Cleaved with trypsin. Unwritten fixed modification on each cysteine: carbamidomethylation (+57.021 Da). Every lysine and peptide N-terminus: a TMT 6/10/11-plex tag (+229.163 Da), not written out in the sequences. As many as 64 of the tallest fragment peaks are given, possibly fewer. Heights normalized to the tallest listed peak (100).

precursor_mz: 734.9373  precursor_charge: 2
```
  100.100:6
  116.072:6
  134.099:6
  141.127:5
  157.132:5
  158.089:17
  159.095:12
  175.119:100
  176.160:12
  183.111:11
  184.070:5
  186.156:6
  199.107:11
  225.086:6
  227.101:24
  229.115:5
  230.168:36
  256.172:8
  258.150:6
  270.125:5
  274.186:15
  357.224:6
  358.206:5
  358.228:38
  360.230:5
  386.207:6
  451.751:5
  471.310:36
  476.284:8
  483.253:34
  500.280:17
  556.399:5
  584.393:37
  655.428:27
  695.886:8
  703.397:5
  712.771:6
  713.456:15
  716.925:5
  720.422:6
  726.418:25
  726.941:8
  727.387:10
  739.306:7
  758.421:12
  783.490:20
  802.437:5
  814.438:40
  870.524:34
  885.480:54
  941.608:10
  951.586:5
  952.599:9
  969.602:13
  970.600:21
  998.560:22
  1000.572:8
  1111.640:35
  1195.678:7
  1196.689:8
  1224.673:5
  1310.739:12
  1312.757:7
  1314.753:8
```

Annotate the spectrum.
y1	175.119
internal PE-CO	199.107
internal PE	227.101
internal EV	229.115
cleaved tag	230.168
y2	274.186
b1	358.228
y3-NH3	386.207
b2	471.310
y4-NH3	483.253
y4	500.280
a3	556.399
b3	584.393
b4	655.428
precursor-NH3^2+	726.418
b6	783.490
y8	814.438
b7	870.524
y9	885.480
b8-H2O	951.586
b8	969.602
y10	998.560
y11	1111.640
b10	1195.678
b10 13C	1196.689

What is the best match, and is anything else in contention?
QLLAGASVPEVR (0.99)

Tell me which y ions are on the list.
y1, y2, y4, y8, y9, y10 and y11.

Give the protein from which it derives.
NAD(P)-binding protein (HaLaN_16466, A0A699ZBM0, Haematococcus lacustris), residues 19 to 30 (not unique: other genes encoding it, 1).